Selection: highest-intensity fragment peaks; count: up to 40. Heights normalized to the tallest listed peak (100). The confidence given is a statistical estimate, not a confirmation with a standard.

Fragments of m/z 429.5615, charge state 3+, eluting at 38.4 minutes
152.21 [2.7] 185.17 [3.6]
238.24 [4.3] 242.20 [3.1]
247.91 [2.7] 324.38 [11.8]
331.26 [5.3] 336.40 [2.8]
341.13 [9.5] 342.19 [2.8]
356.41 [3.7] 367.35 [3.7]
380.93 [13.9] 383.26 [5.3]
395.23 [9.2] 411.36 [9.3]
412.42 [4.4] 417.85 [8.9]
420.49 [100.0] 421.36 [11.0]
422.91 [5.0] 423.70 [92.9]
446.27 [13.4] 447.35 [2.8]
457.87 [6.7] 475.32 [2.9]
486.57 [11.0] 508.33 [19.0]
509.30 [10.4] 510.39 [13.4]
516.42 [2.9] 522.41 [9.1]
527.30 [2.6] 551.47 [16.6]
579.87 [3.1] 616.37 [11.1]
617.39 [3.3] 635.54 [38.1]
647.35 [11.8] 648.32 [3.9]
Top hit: QDAIVIGDGDRK
How sure: high
Next best: nothing close
Modifications: none
Elemental formula: C53H91N17O20
Precursor mass error: +0.0 ppm
Cleavages seen: 6 of 11
Stretches of unproven order: A3-V5, G7-D8, G9-D10, R11-K12
Explained peaks:
152.21: y2++
238.24: y4++
324.38: y6++
380.93: y7++
423.70: p-H2O+++
475.32: y4
510.39: b5-NH3
522.41: y10++
527.30: b5
579.87: y11++
647.35: y6
648.32: y6 13C

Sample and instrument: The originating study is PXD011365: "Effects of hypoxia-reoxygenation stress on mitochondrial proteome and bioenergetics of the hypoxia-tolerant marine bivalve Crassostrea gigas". Organism: Magallana gigas. Sample conditions: material: gill mitochondria; extract: phosphoprotein-enriched mitochondrial proteins. Protein cleavage by trypsin. Peptides were fragmented with CID. Fragments were measured at unit resolution, so match them within 0.5 m/z.